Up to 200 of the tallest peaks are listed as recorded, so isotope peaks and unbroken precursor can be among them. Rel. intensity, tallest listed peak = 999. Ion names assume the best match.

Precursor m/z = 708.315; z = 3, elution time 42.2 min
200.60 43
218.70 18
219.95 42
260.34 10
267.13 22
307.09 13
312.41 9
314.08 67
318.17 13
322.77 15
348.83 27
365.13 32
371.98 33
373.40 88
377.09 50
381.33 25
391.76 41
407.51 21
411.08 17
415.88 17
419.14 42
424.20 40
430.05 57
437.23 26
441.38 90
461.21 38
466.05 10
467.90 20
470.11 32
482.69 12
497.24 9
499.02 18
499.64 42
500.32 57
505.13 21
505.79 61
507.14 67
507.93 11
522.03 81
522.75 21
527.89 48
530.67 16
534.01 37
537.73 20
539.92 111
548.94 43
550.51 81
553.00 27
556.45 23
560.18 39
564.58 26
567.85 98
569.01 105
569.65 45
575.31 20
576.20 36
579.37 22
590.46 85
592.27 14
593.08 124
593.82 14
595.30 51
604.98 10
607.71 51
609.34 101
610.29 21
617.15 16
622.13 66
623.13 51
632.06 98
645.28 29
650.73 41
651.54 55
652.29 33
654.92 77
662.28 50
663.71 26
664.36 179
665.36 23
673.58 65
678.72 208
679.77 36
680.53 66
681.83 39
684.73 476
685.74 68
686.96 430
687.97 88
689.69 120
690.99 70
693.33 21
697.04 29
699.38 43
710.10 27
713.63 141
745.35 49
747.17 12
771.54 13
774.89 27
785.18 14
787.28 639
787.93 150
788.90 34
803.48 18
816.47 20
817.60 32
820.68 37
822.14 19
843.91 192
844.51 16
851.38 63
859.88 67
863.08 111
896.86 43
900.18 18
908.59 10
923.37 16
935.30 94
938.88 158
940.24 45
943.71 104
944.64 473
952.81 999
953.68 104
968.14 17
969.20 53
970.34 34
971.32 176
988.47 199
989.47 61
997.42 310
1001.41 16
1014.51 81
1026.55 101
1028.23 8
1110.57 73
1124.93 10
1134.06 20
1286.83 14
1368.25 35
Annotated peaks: 952.81 [y(15)(2+)], 787.28 [y(13)(2+)], 684.73 [y(16)(3+)], 997.42 [y(9)], 843.91 [y(14)(2+)], 971.32 [b(7)-H2O], 713.63 [y(12)(2+)], 1026.55 [y(16)(2+)], 632.06 [y(11)(2+)], 567.85 [y(10)(2+)], 851.38 [b(13)(2+)], 419.14 [b(3)-H2O], 437.23 [b(3)]
Top candidate: AM[Oxidation]W[Dioxidation]LFYEHPESDFFGAK, high, 90%
Backbone bonds with an ion: 9 of 16
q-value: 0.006
Protein match: Aldehyde-alcohol dehydrogenase (C8U37_1337, A0A2T5I843)
Location: 563-579
Species: Trichococcus patagoniensis
Measured neutral mass: 2121.923 Da
Order taken from the database: P9-F13, F14-K17

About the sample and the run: Source organism: Trichococcus patagoniensis. Experimental condition: strain: DSM 18806T; material: cells; treatment: growth at 30 °C; extract: French press lysate, in-gel tryptic digest; fraction: gel slice a. Enzyme: trypsin. Note that the data were acquired on LTQ Orbitrap with CID fragmentation. Low-resolution MS/MS; allow 0.5 m/z on fragment masses.